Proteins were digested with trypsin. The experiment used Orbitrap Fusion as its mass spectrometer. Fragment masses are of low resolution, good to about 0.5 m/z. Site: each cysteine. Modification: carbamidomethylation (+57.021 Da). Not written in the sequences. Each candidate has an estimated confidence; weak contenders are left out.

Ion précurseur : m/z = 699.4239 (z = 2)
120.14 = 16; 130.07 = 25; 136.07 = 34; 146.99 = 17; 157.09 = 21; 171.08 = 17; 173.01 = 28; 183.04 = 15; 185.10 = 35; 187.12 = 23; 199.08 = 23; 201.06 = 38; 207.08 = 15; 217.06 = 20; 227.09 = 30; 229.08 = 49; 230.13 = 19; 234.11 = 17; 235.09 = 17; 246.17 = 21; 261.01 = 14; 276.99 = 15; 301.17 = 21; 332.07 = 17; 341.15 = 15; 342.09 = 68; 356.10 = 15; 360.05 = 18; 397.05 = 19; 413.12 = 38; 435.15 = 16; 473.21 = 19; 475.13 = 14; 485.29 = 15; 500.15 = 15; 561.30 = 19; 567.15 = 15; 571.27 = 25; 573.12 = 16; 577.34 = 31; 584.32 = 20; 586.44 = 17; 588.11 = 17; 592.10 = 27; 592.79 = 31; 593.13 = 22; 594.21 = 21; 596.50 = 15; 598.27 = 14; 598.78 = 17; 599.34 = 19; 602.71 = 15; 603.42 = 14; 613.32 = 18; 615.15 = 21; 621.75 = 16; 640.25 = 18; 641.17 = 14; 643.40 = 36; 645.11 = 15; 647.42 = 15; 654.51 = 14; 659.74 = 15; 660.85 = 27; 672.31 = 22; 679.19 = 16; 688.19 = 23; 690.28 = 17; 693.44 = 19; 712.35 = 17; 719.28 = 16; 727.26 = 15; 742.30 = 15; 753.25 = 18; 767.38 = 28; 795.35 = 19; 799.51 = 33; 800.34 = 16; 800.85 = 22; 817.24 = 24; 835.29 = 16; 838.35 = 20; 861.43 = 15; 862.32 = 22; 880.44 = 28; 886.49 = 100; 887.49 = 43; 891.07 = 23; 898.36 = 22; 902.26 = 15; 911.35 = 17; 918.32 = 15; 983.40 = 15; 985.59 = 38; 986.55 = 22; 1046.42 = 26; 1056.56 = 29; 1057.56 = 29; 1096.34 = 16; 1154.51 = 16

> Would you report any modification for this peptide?
No modifications to list.

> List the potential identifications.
{"DLLAVSGVGINLVK": "99%"}

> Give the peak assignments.
886.49: y9
342.09: b3
229.08: b2
887.49: y9+i
413.12: b4
201.06: a2
985.59: y10
643.40: y6
799.51: y8
1056.56: y11
130.07: y1-17
571.27: a6
986.55: y10+i
246.17: y2
599.34: b6
473.21: y4
586.44: y5
146.99: y1
800.34: y8+i

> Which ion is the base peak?
m/z 886.49 is assigned as y9, that is, the last 9 residues (SGVGINLVK), charge 1+.

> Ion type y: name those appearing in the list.
y1, y2, y4, y5, y6, y8, y9, y10 and y11.

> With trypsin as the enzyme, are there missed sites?
No site was missed.